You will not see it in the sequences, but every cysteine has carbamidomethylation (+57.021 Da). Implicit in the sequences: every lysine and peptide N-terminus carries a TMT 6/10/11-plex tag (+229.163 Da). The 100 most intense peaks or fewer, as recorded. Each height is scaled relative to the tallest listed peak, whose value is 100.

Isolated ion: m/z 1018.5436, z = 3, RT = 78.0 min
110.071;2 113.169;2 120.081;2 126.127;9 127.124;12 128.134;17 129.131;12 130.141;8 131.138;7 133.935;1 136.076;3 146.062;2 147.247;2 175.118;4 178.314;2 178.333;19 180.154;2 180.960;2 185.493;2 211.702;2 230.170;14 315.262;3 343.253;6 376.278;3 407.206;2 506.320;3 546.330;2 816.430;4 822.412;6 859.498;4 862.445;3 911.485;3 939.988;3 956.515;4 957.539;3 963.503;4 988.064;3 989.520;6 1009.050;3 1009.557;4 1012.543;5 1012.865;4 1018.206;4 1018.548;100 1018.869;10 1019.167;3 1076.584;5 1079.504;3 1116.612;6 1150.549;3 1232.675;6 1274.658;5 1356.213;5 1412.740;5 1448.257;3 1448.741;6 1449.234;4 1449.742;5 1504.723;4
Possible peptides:
1. LYGSGDQEAWQKGVLFASGQNLAR, high
Chemical formula: C131[13C]8H215N35[15N]2O40; Precursor error: -1.5 ppm; Share of listed intensity explained: 72%; Source protein: Cytosol aminopeptidase (LAP3, P28838); Organism: Homo sapiens; Neutral mass: 3052.609 Da; Stretches of unproven order: G3-D6, Q7-E8, Q11-K12, A17-A23
Assignments:
immonium F: 120.081
reporter ion: 126.127
reporter ion: 127.124
reporter ion: 128.134
reporter ion: 129.131
reporter ion: 130.141
reporter ion: 131.138
immonium Y: 136.076
y1: 175.118
whole tag: 230.170
a1: 315.262
b1: 343.253
b2: 506.320
y8: 816.430
b6: 822.412
y14²⁺: 859.498
b12²⁺: 911.485
b13²⁺: 939.988
y9: 963.503
y16²⁺: 988.064
b14²⁺: 989.520
prec-H2O³⁺: 1012.543
prec-NH3³⁺: 1012.865
prec³⁺: 1018.548
y10: 1076.584
b8: 1079.504
y18²⁺: 1116.612
b9: 1150.549
y12: 1232.675
y22²⁺: 1274.658
y23²⁺: 1356.213

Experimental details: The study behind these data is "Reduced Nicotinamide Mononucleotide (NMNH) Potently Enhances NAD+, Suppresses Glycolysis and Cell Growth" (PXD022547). Organism(s): Homo sapiens. Sample conditions: material: cultured cells. Digestion: trypsin. Precursors were fragmented using HCD; instrument: Orbitrap Fusion Lumos.